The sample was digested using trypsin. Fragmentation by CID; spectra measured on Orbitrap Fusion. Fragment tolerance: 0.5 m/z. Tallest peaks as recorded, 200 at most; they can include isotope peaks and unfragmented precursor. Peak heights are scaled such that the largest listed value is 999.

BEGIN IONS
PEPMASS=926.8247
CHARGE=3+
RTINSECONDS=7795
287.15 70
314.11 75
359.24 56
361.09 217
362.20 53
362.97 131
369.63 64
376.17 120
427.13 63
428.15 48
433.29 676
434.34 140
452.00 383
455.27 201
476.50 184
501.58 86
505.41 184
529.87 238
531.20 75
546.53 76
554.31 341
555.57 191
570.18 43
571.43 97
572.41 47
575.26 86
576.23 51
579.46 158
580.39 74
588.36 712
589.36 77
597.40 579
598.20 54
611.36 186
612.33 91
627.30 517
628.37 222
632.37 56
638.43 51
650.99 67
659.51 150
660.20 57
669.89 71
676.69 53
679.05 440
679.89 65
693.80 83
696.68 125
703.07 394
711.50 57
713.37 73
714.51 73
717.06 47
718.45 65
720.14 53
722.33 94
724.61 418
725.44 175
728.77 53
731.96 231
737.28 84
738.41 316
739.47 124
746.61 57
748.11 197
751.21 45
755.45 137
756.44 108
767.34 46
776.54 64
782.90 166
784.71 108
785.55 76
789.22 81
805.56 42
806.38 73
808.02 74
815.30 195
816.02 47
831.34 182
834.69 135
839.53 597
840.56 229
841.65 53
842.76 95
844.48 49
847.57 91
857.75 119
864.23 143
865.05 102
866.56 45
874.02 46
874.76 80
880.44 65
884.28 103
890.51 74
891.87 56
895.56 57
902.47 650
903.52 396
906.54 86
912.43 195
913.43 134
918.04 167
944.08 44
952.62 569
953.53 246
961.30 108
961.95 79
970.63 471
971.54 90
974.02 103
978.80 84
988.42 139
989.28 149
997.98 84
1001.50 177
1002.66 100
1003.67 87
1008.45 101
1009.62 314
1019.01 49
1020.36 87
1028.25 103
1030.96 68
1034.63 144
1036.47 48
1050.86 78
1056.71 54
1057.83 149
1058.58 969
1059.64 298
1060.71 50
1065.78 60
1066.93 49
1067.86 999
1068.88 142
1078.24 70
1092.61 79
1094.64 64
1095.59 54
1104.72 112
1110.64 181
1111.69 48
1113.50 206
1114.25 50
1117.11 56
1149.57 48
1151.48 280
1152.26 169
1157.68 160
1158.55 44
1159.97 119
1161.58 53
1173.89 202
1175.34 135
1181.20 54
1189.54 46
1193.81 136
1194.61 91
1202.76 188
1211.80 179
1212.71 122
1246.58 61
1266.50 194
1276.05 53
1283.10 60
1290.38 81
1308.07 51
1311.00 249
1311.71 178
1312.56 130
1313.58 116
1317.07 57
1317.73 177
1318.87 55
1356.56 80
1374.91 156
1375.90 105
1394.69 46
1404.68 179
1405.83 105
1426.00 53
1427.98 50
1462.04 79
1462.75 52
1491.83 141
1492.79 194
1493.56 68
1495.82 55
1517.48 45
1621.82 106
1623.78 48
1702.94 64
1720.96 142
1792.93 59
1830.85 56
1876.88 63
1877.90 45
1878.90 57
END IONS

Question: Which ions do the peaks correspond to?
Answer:
ion	m/z
y1 +K[TMT6plex]	376.17
y2 +G	433.29
y3 +H[Carbamidomethyl]	627.30
y4 +Q	755.45
y5 +F	902.47
y5 2+	452.00
y6 +V	1001.50
y7 +G	1058.58
y7 2+	529.87
y8 +V	1157.68
y8 2+	579.46
y9 +C[Carbamidomethyl]	1317.73
y9 2+	659.51
y10 +S	1404.68
y10 2+	703.07
y11 2+ +Y	784.71
y15 2+	970.63
y16 2+ +D	1028.25
b1 +[TMT6plex]-G	287.15
b3 +PA	455.27
b4 +V	554.31
b5 +G	611.36
b6 +I	724.61
b7 +D	839.53
b8 +L	952.62
b9 +G	1009.62
b10 +T	1110.64
b11 +T	1211.80
b14 +YSC[Carbamidomethyl]	1621.82
b15 +V	1720.96
b17 +GV	1876.88
b20 2+ +FQH[Carbamidomethyl]	1173.89
y1-NH3	359.24
y4-NH3	738.41
b10-H2O	1092.61
b11-H2O 2+	597.40
b12-H2O 2+	679.05
b13-H2O 2+	722.33
b19-H2O 2+	1067.86
y2 M+1	434.34
b5 M+1	612.33
y3 M+1	628.37
b6 M+1	725.44
y4-NH3 M+1	739.47
b7 M+1	840.56
y5 M+1	903.52
b8 M+1	953.53
y6 M+1	1002.66
y7 M+1	1059.64
b10 M+1	1111.69
y8 M+1	1158.55
b11 M+1	1212.71
y9 M+1	1318.87
y10 M+1	1405.83
b17 M+1	1877.90

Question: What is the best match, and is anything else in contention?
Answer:
1) [TMT6plex]-GPAVGIDLGTTYSC[Carbamidomethyl]VGVFQH[Carbamidomethyl]GK[TMT6plex]	90%

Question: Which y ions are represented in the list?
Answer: y1, y2, y3, y4, y5, y6, y7, y8, y9, y10, y11, y15 and y16.

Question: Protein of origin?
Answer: Heat shock cognate 71 kDa protein (HSPA8, P11142), residues 4 to 25.

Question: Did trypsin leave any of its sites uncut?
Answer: No missed sites.